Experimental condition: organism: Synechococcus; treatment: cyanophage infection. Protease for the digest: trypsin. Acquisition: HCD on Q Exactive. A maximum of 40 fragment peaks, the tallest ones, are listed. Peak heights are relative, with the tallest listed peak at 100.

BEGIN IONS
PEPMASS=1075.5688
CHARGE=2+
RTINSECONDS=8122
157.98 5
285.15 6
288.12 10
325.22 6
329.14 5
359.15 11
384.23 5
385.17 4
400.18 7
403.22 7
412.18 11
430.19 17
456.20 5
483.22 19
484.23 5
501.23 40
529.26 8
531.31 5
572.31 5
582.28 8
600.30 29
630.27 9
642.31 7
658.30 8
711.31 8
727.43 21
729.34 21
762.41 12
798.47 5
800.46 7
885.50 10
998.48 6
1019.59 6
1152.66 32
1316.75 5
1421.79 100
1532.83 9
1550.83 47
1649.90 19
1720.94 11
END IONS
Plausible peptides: {"TDAAAAVEPTAPAVSAPVKPTVS": 0.99}
Elemental formula: C94H156N24O33
Matched intensity: 81%
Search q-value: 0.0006
Fragment annotation: 285.15 (internal AAAA) | 288.12 (b3) | 325.22 (internal PVK) | 329.14 (internal DAAA) | 359.15 (b4) | 403.22 (y4) | 412.18 (b5-H2O) | 430.19 (b5) | 483.22 (b6-H2O) | 501.23 (b6) | 531.31 (y5) | 582.28 (b7-H2O) | 600.30 (b7) | 727.43 (y7) | 729.34 (b8) | 798.47 (y8) | 885.50 (y9) | 998.48 (b11) | 1152.66 (y12) | 1421.79 (y15) | 1532.83 (y16-H2O) | 1550.83 (y16) | 1649.90 (y17) | 1720.94 (y18)